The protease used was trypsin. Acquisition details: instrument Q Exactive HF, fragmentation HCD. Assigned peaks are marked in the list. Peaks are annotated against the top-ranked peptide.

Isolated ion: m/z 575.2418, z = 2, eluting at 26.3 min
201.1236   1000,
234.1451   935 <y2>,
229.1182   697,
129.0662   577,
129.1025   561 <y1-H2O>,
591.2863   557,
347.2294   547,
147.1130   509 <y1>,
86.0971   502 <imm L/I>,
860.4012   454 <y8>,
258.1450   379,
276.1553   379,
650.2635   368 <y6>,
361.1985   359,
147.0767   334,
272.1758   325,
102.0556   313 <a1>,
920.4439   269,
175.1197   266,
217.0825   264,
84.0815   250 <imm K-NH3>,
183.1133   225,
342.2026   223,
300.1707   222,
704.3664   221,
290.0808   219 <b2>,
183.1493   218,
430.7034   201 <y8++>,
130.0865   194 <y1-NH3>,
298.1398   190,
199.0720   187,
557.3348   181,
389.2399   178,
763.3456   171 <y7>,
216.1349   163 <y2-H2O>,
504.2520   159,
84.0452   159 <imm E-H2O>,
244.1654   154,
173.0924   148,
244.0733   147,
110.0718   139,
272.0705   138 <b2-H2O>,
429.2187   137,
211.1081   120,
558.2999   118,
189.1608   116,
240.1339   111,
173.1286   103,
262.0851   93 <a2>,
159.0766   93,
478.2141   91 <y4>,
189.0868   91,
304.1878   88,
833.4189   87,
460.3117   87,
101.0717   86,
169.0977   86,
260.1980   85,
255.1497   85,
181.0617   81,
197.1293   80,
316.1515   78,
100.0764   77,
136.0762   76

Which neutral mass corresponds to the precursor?
1148.469 Da, where the mass equals 2 times (m/z − 1.00728).

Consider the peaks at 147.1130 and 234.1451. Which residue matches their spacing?
Taking the difference yields 87.0321, in agreement with serine (S), residue mass 87.0320.

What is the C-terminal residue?
K = lysine.

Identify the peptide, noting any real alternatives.
EC[Carbamidomethyl]PLGDDESK 99%

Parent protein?
Yolk receptor RME-2 (Q9U4E4, Caenorhabditis elegans), residues 290 to 299; the same sequence is also encoded elsewhere (other genes: 3).

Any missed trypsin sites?
None present.

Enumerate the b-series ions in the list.
b2.

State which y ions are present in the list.
y1, y2, y4, y6, y7 and y8.